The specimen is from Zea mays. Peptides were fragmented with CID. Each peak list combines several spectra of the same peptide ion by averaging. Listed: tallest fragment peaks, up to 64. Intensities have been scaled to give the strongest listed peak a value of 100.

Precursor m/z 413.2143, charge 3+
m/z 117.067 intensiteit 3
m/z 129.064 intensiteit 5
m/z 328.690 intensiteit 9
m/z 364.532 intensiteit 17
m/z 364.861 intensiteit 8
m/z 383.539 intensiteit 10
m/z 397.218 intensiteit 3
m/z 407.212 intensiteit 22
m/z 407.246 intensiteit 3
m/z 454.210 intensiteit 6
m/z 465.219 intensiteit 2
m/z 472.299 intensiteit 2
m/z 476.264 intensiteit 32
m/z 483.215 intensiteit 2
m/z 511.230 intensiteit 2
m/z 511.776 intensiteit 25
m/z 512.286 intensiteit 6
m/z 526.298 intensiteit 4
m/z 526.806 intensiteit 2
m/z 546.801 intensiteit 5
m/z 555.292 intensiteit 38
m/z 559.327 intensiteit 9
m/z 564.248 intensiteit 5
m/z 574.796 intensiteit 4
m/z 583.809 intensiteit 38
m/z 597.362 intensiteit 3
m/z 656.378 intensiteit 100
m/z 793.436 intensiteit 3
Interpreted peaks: y6 = 656.378, y12(2+) = 583.809, y11(2+) = 555.292, y9(2+) = 476.264, y10(2+) = 511.776, parent-H2O(3+) = 407.212, y6(2+) = 328.690, y5 = 559.327, y10(2+) iso1 = 512.286, b2 = 129.064, b7-H2O = 564.248, y12-H2O(2+) = 574.796, y7(2+) = 397.218, y7 = 793.436, y4 = 472.299
Interpretation: AGSASAHPSSPLR, probability 0.99
Chemical formula: C51H84N18O18
Calculated mass: 1236.6211 Da
Intensity explained: 82%